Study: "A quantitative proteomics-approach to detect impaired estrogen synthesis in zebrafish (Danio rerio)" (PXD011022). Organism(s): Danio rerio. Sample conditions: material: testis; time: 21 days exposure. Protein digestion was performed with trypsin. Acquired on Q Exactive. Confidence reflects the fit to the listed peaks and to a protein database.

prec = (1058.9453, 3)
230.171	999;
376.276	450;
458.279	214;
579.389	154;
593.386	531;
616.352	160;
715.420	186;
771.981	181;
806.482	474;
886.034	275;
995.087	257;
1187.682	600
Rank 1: [+229.1629]-VETGVLK[+229.1629]PGMVVTFAPANVTTEVK[+229.1629]
Confidence in the match: very likely
PTMs: a TMT 6/10/11-plex tag on the N-terminus, a TMT 6/10/11-plex tag on K7 and a TMT 6/10/11-plex tag on K24
Chemical formula: C136[13C]12H247N30[15N]3O40S
Monoisotopic mass: 3173.8342 Da
Bonds covered: 7 of 23
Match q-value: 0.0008
Species: Danio rerio
Observed mass: 3173.814 Da
Explained peaks: 230.171 whole tag, 376.276 y1, 458.279 b2, 593.386 b7++, 616.352 b4, 715.420 b5, 806.482 y5, 1187.682 y9